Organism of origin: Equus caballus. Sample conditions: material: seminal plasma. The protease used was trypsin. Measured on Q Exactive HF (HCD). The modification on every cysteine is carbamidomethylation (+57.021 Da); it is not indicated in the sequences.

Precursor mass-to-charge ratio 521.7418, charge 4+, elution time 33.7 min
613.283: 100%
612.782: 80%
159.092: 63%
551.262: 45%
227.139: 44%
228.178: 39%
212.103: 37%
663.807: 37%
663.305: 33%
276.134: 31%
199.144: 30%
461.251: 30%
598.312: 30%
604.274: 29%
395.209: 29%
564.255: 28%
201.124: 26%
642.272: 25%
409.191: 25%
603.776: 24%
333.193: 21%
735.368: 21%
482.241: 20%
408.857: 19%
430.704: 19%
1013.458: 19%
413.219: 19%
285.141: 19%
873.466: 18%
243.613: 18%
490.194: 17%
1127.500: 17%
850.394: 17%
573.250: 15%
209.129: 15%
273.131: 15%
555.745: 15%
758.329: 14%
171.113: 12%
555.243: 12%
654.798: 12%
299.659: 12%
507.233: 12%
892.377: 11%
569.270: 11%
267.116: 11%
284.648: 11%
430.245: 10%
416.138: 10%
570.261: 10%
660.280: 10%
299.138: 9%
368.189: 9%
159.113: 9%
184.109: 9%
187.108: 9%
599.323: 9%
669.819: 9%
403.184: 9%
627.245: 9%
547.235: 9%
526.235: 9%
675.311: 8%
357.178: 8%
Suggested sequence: [Delta:H(2)C(2)]-ISWCSVTPNYDHHGAWK
Confidence in the match: good
Close rivals: none close
PTMs: an acetaldehyde adduct on the N-terminus; Theoretical neutral mass: 2082.9370 Da; Matched intensity: 71%; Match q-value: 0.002; Neutral mass: 2082.938 Da; Order taken from the database: I1-S2, G14-A15, W16-K17
Ion assignments: 333.193 y2, 461.251 y4, 598.312 y5, 299.659 y5 2+, 735.368 y6, 368.189 y6 2+, 850.394 y7, 1013.458 y8, 507.233 y8 2+, 1127.500 y9, 564.255 y9 2+, 612.782 y10 2+, 408.857 y10 3+, 663.305 y11 2+, 227.139 b2, 413.219 b3, 573.250 b4, 660.280 b5, 555.745 y9-NH3 2+, 603.776 y10-H2O 2+, 604.274 y10-NH3 2+, 654.798 y11-NH3 2+, 209.129 b2-H2O, 395.209 b3-H2O, 555.243 b4-H2O, 642.272 b5-H2O, 199.144 a2, 159.113 int(SV-CO), 184.109 int(PN-CO), 187.108 int(SV), 201.124 int(VT), 212.103 int(PN), 403.184 int(HHGA), 490.194 int(PNYD), 159.092 Imm-W, 409.191 y10 3+ isotope, 613.283 y10 2+ isotope, 663.807 y11 2+ isotope